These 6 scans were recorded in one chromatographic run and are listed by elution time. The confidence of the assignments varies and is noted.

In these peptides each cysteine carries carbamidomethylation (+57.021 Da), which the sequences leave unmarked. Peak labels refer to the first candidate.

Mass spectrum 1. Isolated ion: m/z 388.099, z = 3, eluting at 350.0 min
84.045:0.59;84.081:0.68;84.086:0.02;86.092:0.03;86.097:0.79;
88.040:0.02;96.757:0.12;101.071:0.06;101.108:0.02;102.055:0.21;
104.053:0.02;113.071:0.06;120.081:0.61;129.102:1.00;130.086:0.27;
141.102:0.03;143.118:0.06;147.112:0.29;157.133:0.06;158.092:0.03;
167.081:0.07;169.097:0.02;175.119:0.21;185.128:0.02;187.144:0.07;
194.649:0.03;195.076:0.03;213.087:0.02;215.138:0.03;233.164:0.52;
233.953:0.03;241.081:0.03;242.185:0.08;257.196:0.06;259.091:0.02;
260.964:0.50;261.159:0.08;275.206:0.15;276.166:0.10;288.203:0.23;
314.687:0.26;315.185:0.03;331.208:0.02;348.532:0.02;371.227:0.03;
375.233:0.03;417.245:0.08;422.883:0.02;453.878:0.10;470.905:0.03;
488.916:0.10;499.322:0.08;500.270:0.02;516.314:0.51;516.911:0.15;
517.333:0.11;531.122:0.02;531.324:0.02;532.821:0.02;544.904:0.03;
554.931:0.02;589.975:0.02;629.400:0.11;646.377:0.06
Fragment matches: -
Match: unknown

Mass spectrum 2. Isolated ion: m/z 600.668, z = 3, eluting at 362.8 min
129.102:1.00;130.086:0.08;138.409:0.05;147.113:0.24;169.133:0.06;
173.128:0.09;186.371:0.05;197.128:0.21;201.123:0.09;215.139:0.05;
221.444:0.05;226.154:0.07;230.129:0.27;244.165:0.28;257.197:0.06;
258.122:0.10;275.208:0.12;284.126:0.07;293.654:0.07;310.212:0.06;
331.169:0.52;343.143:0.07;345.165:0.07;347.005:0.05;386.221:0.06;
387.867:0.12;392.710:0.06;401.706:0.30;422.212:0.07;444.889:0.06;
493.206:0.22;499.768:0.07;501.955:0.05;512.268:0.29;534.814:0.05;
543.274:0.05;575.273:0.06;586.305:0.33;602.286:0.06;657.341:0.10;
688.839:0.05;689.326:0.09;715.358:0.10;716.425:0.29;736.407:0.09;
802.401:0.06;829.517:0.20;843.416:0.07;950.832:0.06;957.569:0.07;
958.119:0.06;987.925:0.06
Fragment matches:
y1 147.113
y2 275.208
y6 716.425
y7 829.517
y8 957.569
y13 2+ 736.407
b6 602.286
b7 715.358
b8 843.416
b8 2+ 422.212
y1-H2O 129.102
y1-NH3 130.086
y2-H2O 257.197
y9-NH3 2+ 534.814
Match: [+42.0106]-ASKSEGIQQLLQAEKK
Confidence: 0.98
Next best: n/a

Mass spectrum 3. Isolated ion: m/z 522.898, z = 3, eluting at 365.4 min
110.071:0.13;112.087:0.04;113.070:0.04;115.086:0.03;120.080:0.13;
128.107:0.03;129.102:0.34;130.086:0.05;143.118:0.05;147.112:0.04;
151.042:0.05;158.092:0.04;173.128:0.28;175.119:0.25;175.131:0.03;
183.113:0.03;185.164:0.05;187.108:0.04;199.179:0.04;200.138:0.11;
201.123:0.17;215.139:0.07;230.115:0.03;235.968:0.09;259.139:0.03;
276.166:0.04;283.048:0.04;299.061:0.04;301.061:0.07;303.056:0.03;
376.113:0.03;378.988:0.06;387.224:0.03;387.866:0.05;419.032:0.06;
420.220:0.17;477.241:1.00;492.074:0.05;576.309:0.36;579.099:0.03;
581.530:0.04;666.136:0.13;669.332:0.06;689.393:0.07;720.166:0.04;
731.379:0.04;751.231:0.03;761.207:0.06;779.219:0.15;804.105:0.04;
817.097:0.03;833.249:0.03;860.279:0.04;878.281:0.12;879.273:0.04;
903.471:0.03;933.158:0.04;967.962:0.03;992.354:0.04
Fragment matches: -
Match: unidentified

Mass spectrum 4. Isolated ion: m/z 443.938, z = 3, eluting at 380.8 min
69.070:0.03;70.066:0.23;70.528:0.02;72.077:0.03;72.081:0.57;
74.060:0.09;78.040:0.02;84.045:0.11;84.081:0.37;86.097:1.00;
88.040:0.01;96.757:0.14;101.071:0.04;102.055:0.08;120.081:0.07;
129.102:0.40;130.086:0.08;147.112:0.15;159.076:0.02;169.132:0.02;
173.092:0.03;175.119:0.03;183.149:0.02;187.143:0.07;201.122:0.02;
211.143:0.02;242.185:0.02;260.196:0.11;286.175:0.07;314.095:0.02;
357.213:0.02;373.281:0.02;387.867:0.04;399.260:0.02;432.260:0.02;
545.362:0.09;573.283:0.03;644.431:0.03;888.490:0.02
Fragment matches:
y1 147.112
y1 2+ 74.060
y2 260.196
y3 373.281
y3 2+ 187.143
y5 545.362
y6 644.431
b2 242.185
b3 357.213
b5 573.283
y1-H2O 129.102
y1-NH3 130.086
internal TA 173.092
internal SI 201.122
internal TAI 286.175
internal TAII 399.260
imm(V) 72.081
imm(E-H2O) 84.045
imm(K-NH3) 84.081
imm(L/I) 86.097
imm(D) 88.040
imm(E) 102.055
Match: LKDESIVTAIIK
Confidence: 0.95
Next best: n/a

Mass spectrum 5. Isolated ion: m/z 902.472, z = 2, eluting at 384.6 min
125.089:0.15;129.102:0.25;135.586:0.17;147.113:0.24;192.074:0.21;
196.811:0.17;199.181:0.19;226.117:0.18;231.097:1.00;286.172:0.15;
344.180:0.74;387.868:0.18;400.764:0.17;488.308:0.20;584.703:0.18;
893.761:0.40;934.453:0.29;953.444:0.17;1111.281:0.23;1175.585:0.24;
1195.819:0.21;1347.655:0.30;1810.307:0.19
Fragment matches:
y10 1175.585
b2 231.097
b3 344.180
Match: TELLTALQSEESDLVR
Confidence: 0.90
Next best: n/a

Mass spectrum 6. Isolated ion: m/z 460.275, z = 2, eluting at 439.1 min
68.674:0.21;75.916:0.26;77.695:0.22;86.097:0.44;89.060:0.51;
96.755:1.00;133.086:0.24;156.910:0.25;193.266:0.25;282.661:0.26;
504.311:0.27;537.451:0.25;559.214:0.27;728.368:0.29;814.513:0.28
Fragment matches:
y4 504.311
imm(L/I) 86.097
Match: VGMKLFPK
Confidence: 0.55
Next best: n/a

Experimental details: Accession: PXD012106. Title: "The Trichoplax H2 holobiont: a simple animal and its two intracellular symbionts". Organism(s): Trichoplax sp. H2. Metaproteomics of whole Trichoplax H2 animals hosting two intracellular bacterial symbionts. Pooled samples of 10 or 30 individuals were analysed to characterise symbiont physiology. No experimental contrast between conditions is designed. Recorded for this sample: material: whole animals. The enzyme used for digestion was trypsin. Acquisition details: instrument Q Exactive, fragmentation HCD.